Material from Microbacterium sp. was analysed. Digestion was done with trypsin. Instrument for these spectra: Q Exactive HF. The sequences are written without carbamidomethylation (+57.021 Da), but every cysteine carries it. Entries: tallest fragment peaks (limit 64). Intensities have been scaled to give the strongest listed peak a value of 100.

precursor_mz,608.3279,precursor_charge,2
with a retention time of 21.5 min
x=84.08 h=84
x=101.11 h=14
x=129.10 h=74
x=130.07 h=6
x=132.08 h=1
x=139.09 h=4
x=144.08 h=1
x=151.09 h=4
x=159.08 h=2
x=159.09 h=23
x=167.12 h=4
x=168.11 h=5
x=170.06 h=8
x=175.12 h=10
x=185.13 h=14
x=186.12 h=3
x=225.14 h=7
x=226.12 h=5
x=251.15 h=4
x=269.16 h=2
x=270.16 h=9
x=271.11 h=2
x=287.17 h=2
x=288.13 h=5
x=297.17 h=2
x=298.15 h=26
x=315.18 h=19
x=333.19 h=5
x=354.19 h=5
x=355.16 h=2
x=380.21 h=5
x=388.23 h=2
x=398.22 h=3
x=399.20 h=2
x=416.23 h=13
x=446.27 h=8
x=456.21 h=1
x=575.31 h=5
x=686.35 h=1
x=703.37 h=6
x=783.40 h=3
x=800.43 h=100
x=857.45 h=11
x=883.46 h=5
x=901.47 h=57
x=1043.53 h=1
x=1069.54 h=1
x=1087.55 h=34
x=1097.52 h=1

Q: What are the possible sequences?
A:
* KWTPQEISAR (99%)

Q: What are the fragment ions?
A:
| m/z | ion |
|---|---|
| 84.08 | immonium K-NH3 |
| 101.11 | a1 |
| 159.08 | int. SA |
| 159.09 | immonium W |
| 175.12 | y1 |
| 226.12 | int. PQ |
| 288.13 | int. WT |
| 297.17 | b2-H2O |
| 298.15 | b2-NH3 |
| 315.18 | b2 |
| 333.19 | y3 |
| 388.23 | a3 |
| 398.22 | b3-H2O |
| 399.20 | b3-NH3 |
| 416.23 | b3 |
| 446.27 | y4 |
| 575.31 | y5 |
| 686.35 | y6-NH3 |
| 703.37 | y6 |
| 783.40 | y7-NH3 |
| 800.43 | y7 |
| 883.46 | b7 |
| 901.47 | y8 |
| 1069.54 | y9-H2O |
| 1087.55 | y9 |

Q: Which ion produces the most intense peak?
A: m/z 800.43 corresponds to y7, i.e. the last 7 residues (PQEISAR), charge 1+.

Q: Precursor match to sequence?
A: We calculate m/z 608.3277, so the error is +0.4 ppm.

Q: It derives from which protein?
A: Chaperone protein DnaK (dnaK, A0A4Y3QNS4, Microbacterium testaceum), residues 85 to 94 (other genes whose proteins hold it: 2).

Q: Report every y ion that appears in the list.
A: y1, y3, y4, y5, y6, y7, y8 and y9.